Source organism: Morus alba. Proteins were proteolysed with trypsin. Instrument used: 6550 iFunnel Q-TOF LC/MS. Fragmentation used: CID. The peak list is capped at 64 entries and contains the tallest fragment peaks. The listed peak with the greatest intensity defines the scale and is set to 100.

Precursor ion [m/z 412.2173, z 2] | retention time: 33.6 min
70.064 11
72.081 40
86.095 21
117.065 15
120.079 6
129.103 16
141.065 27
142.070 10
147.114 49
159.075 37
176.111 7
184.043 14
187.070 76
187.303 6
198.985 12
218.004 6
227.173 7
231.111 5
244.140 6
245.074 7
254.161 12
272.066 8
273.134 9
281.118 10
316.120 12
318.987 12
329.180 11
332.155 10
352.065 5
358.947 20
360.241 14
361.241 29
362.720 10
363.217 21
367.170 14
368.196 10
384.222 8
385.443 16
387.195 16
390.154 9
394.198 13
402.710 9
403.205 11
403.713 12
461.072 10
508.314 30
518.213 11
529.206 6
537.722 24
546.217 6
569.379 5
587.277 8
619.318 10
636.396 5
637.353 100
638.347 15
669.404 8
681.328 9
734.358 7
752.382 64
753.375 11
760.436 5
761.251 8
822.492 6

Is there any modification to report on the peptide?
Modifications to report: none.

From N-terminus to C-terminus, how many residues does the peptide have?
The peptide is 7 residues long.

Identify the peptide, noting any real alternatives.
ADEFTLK
Posterior probability: 90%
Other possibilities: none

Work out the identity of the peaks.
147.114 y1, 361.241 y3, 508.314 y4, 637.353 y5, 752.382 y6, 187.070 b2, 316.120 b3, 129.103 y1-H2O, 734.358 y6-H2O, 546.217 b5-H2O, 159.075 a2, 403.205 prec-H2O^2, 86.095 immonium L/I, 120.079 immonium F

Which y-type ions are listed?
y1, y3, y4, y5 and y6.

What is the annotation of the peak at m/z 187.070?
The peak at m/z 187.070 comes from b2, that is, the first 2 residues (AD), charge 1+.

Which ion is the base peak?
What appears at m/z 637.353 is y5, namely the last 5 residues (EFTLK), charge 1+.

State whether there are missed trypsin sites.
Zero.